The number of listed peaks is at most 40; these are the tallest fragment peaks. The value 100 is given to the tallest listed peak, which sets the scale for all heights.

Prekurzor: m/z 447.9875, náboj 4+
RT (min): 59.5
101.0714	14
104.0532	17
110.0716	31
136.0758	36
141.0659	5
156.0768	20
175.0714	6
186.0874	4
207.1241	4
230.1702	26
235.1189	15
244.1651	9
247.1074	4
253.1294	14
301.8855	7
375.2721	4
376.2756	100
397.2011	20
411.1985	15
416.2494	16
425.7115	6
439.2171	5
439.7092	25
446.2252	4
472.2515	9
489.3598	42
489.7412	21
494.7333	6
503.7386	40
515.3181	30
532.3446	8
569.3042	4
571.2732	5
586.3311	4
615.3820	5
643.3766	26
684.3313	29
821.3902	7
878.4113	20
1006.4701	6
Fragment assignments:
y1 376.2756
y2 489.3598
b4 472.2515
b5 569.3042
b6 684.3313
b7 821.3902
b7^2+ 411.1985
b8 878.4113
b8^2+ 439.7092
b9 1006.4701
b9^2+ 503.7386
b9-H2O^2+ 494.7333
a2 175.0714
internal GQ 186.0874
Q immonium 101.0714
M immonium 104.0532
H immonium 110.0716
Y immonium 136.0758
tag ion 230.1702
First choice: DSLRPDHGQYMIK[+229.1629]
Posterior probability: 0.99
Molecular formula: C75[13C]4H126N21[15N]O23S | Calculated mass: 1787.9191 Da | Precursor mass error: +1.0 ppm | Share of listed intensity explained: 66% | Cleavages seen: 8 of 12 | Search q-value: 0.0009 | Protein match: Titin (Ttn, A2ASS6) | Location: 16559-16571 | Order taken from the database: D1-R4, Y10-M11

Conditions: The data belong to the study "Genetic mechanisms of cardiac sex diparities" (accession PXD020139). The sample is from Mus musculus. The study examines sex differences in mouse heart proteomes across the genetically diverse Collaborative Cross founder strains, in four core genotypes mice separating hormonal from chromosomal effects, and in embryonic day 9.5 hearts. Adult hearts were quantified with TMT 10-plex sets mixing sexes and strains or genotypes; embryonic hearts were analysed label-free. Recorded for this sample: material: heart; mixed conditions: sexes and strains or genotypes in one TMT set; fraction: 3. Protein digestion was performed with trypsin. MS2 spectra: HCD, acquired on Q Exactive HF.